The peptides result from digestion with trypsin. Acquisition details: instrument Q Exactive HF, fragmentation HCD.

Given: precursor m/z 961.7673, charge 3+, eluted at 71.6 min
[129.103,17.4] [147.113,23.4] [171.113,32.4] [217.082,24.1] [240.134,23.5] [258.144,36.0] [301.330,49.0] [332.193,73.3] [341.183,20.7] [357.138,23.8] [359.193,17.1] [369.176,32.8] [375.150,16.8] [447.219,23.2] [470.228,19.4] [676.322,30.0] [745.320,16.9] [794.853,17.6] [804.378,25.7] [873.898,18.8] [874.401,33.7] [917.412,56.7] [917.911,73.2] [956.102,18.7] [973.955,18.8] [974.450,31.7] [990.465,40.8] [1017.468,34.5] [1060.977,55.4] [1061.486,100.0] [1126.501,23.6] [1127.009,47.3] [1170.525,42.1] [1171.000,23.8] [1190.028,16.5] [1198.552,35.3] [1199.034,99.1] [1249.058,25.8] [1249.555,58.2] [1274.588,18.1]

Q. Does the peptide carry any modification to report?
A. None to report.

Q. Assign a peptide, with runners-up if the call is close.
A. LGSETGSMSSISSAGEQFHWQTQDGQK
Match probability: 99%
Close rivals: none in contention

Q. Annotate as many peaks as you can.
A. {"129.103": "y1-H2O", "147.113": "y1", "171.113": "b2", "217.082": "int SE", "240.134": "b3-H2O", "258.144": "b3", "332.193": "y3", "359.193": "int ISSA", "369.176": "b4-H2O", "375.150": "int GSET", "447.219": "y4", "470.228": "b5-H2O", "676.322": "y6", "745.320": "b8-H2O", "794.853": "y13²⁺", "804.378": "y7", "873.898": "y15²⁺", "874.401": "y15²⁺ M+1", "917.412": "y16²⁺", "917.911": "y16²⁺ M+1", "956.102": "precursor-NH3³⁺", "973.955": "y17²⁺", "974.450": "y17²⁺ M+1", "990.465": "y8", "1017.468": "y18²⁺", "1060.977": "y19²⁺", "1061.486": "y19²⁺ M+1", "1126.501": "y20²⁺", "1127.009": "y20²⁺ M+1", "1190.028": "y22-NH3²⁺", "1249.058": "y23²⁺", "1249.555": "y23²⁺ M+1", "1274.588": "y10"}